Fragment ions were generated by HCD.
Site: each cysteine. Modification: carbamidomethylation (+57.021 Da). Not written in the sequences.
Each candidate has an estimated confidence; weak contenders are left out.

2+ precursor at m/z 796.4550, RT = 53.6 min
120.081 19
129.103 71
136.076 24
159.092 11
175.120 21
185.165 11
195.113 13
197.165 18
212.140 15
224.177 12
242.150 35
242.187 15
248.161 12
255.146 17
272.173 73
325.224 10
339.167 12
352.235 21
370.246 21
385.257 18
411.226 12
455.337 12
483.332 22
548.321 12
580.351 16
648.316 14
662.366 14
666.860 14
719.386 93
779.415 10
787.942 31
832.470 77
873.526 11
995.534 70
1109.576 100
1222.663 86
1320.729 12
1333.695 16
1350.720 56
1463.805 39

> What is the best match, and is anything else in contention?
KLQLNYLGNYIPR [near certain, 99%]

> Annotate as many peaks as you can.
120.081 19 ?
129.103 71 ?
136.076 24 imm Y
159.092 11 ?
175.120 21 y(1)
185.165 11 ?
195.113 13 ?
197.165 18 ?
212.140 15 ?
224.177 12 b(2)-H2O
242.150 35 LQ internal
242.187 15 b(2)
248.161 12 ?
255.146 17 y(2)-NH3
272.173 73 y(2)
325.224 10 ?
339.167 12 ?
352.235 21 b(3)-H2O
370.246 21 b(3)
385.257 18 y(3)
411.226 12 ?
455.337 12 a(4)
483.332 22 b(4)
548.321 12 y(4)
580.351 16 b(5)-NH3
648.316 14 ?
662.366 14 y(5)
666.860 14 ?
719.386 93 y(6)
779.415 10 ?
787.942 31 parent-NH3(2+)
832.470 77 y(7)
873.526 11 b(7)
995.534 70 y(8)
1109.576 100 y(9)
1222.663 86 y(10)
1320.729 12 b(11)
1333.695 16 y(11)-NH3
1350.720 56 y(11)
1463.805 39 y(12)

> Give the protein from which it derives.
Procollagen-lysine,2-oxoglutarate 5-dioxygenase 1 (PLOD1, Q02809), residues 247 to 259.

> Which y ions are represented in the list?
y1, y2, y3, y4, y5, y6, y7, y8, y9, y10, y11 and y12.

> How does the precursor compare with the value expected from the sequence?
Error in ppm: +4.5 (calculated m/z 796.4514).

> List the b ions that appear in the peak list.
b2, b3, b4, b7 and b11.